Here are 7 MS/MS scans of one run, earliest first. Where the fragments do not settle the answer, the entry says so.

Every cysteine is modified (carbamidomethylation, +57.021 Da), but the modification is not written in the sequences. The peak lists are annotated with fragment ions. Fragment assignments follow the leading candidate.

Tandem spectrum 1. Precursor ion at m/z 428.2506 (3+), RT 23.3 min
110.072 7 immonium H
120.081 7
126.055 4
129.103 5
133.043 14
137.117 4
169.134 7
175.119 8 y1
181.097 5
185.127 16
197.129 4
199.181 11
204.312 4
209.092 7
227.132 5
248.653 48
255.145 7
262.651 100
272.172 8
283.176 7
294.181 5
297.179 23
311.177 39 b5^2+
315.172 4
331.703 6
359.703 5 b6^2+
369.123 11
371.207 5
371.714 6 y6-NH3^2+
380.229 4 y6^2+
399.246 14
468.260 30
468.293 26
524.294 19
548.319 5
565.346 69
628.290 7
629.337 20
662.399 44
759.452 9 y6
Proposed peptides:
#1 [+43.0058]-ARRPPPRPHR (prob. 0.85)
#2 something unlisted (prob. 0.15)
Modified residues: carbamylation on the N-terminus
Share of listed intensity explained: 12%
Cleavages seen: 4 of 9
Neutral mass: 1281.730 Da

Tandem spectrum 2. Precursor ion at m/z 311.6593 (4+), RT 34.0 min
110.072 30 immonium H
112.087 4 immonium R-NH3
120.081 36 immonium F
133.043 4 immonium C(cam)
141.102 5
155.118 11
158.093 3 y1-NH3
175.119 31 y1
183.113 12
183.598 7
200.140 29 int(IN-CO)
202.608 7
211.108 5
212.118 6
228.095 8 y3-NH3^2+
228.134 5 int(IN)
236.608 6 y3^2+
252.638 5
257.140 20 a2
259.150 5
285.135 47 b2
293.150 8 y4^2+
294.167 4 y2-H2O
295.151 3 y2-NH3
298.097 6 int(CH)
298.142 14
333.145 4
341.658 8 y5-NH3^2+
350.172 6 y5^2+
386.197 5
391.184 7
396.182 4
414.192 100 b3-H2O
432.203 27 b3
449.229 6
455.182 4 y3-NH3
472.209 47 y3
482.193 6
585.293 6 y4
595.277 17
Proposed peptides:
#1 HFFINICHR (prob. 0.99)
Modified residues: only the fixed ones
Share of listed intensity explained: 78%
Cleavages seen: 6 of 8
Neutral mass: 1242.608 Da

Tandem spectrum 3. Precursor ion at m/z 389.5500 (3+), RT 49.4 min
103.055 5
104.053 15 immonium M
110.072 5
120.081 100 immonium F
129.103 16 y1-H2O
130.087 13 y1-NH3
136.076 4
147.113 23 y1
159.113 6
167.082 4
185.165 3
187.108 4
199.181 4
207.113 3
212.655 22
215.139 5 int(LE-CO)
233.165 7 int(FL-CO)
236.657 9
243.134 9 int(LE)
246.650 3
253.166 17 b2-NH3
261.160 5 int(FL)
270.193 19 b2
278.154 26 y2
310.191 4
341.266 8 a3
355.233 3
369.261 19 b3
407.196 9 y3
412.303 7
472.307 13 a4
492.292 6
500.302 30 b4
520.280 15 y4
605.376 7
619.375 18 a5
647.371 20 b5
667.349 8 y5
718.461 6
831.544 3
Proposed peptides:
#1 LRVMFLEMK (prob. 0.90)
Modified residues: none
Share of listed intensity explained: 78%
Cleavages seen: 7 of 8
Neutral mass: 1165.628 Da

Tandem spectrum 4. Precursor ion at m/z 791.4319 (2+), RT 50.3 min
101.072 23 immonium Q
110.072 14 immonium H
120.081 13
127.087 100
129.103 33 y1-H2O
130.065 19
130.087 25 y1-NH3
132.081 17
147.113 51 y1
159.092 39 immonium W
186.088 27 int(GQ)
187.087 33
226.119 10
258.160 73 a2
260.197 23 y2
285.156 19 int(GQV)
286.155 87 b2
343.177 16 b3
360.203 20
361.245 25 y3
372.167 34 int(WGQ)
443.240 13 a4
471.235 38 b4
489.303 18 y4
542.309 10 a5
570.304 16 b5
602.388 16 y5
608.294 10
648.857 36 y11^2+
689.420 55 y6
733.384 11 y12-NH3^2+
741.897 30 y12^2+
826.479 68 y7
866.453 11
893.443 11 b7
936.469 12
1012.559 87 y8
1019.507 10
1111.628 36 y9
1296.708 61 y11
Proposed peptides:
#1 VWGQVWHSIQTLK (prob. 0.99)
Modified residues: none
Share of listed intensity explained: 80%
Cleavages seen: 12 of 12
Neutral mass: 1580.849 Da

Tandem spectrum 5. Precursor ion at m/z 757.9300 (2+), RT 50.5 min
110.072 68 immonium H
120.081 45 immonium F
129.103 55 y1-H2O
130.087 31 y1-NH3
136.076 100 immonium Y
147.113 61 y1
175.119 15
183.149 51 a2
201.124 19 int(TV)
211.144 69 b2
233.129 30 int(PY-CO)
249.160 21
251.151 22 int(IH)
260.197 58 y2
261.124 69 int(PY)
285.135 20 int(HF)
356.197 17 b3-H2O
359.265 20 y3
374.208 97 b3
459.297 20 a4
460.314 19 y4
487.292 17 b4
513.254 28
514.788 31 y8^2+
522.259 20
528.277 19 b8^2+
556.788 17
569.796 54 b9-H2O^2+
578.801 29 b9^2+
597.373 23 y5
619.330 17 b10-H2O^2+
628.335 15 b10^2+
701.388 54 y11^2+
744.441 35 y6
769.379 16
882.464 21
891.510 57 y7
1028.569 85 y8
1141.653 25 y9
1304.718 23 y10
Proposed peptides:
#1 LPYIHFFHTVLK (prob. 0.99)
Modified residues: none
Share of listed intensity explained: 91%
Cleavages seen: 11 of 11
Neutral mass: 1513.845 Da

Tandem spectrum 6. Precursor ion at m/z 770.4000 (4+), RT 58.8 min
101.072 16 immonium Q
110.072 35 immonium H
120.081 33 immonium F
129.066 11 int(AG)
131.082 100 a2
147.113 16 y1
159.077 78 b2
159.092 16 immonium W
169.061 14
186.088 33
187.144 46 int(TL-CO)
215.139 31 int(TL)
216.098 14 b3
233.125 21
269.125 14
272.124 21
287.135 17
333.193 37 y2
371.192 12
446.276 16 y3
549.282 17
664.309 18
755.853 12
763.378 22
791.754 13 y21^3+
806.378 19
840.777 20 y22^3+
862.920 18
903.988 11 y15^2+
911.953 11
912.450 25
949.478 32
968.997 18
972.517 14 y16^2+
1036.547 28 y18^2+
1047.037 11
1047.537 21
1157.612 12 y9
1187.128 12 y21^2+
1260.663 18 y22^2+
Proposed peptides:
#1 SAGQ[+0.9840]TLFSTIGAHGTLLQHSTWHTVIWK (prob. 0.75)
#2 SAGQTLFSTIGAHGTLLQHSTWHTVIWK at M+1 (prob. 0.15)
Either deamidation, or the instrument picked a heavier isotope.
Neutral mass: 3077.571 Da

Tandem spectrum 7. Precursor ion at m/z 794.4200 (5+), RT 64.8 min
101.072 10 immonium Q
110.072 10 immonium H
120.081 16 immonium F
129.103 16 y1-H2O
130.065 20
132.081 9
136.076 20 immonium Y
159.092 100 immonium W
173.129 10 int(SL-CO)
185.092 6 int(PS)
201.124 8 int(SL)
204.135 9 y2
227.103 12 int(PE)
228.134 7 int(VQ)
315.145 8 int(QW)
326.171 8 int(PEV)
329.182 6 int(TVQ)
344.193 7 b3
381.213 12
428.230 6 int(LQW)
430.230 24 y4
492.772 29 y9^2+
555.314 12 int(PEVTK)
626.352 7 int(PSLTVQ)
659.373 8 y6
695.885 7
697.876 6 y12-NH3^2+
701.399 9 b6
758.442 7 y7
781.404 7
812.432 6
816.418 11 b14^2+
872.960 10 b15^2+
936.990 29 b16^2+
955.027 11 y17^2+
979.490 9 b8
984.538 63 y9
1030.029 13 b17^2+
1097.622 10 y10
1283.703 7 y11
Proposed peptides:
#1 KNTPFLYDLVMTHALQWPSLTVQWLPEVTKPEGK at M+1 (prob. 0.85)
#2 KNTPFLYDLVMTHALQWPSLTVQ[+0.9840]WLPEVTKPEGK (prob. 0.05)
Modified residues: none
Share of listed intensity explained: 90%
Cleavages seen: 14 of 33
Neutral mass: 3967.064 Da (M+1 peak)

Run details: Derived from Homo sapiens. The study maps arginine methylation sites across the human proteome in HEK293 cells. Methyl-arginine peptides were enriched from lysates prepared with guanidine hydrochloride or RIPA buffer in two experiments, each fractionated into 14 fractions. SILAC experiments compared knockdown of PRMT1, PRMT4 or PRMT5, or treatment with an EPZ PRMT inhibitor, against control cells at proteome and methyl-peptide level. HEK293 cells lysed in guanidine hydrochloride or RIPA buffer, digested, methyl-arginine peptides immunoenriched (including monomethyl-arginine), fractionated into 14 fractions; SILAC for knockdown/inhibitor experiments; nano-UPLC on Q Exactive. Recorded for this sample: strain: HEK293; material: cells; method: SILAC labelling; fraction: 13. Proteolysis: trypsin. Fragmented by HCD.